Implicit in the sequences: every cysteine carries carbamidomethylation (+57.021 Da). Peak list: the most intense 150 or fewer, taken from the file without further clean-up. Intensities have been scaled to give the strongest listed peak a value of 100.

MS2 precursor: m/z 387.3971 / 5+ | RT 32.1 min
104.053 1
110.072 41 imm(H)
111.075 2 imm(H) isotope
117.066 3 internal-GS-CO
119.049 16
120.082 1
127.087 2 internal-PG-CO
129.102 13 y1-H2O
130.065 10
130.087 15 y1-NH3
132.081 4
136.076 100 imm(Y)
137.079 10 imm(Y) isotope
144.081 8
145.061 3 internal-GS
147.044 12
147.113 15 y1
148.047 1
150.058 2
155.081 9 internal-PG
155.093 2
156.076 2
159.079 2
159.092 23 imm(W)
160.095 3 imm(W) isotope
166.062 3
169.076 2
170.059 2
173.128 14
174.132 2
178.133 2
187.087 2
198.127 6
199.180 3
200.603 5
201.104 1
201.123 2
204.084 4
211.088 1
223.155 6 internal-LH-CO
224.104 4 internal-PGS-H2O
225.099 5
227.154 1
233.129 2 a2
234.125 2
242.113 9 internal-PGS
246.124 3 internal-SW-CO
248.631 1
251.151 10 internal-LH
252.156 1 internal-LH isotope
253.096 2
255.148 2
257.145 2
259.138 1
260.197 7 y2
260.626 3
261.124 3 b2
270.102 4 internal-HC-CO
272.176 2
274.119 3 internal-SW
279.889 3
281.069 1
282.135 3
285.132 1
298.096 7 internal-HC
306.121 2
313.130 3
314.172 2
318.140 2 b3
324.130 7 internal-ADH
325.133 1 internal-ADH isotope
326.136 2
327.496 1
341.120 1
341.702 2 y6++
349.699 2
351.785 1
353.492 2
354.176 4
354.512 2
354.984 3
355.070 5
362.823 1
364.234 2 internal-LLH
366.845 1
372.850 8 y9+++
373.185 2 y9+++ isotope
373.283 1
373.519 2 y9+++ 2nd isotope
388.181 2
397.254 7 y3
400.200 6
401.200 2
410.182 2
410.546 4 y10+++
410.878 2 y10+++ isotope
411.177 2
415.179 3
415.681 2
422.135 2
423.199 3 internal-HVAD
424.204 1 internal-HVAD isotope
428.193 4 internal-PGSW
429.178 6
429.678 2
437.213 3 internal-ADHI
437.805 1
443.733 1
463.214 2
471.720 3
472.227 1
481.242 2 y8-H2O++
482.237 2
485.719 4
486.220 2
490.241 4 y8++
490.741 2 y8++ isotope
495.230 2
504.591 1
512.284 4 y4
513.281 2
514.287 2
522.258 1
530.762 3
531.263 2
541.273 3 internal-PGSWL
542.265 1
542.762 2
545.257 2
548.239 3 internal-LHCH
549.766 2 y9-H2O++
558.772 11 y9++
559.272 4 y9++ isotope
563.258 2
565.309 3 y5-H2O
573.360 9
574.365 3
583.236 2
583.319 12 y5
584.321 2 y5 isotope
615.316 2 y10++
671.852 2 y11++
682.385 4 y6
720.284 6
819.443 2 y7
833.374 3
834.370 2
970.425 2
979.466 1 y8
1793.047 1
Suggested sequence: YPGSWLLHCHVADHIK (0.99)
Mods: only the fixed ones
Chemical formula: C89H129N25O22S
Monoisotopic mass: 1931.9465 Da
Error: +1.4 ppm
Intensity explained: 60%
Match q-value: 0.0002
Protein's organism: Salmo salar
Order not fixed by the main ion series: Y1-P2, S4-W5

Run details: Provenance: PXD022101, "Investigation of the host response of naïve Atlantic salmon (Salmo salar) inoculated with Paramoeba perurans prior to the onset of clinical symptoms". The origin of the sample is Salmo salar. Serum diluted in Tris/SDS buffer, reduced with DTT, FASP clean-up, iodoacetamide alkylation, trypsin digestion, C18 StageTip desalting; 60 min C18 nanoLC gradient, Q Exactive data-dependent top-12 HCD, label-free. The sample: material: blood serum. Digestion of the proteins employed trypsin. Fragmentation by HCD; spectra measured on Q Exactive.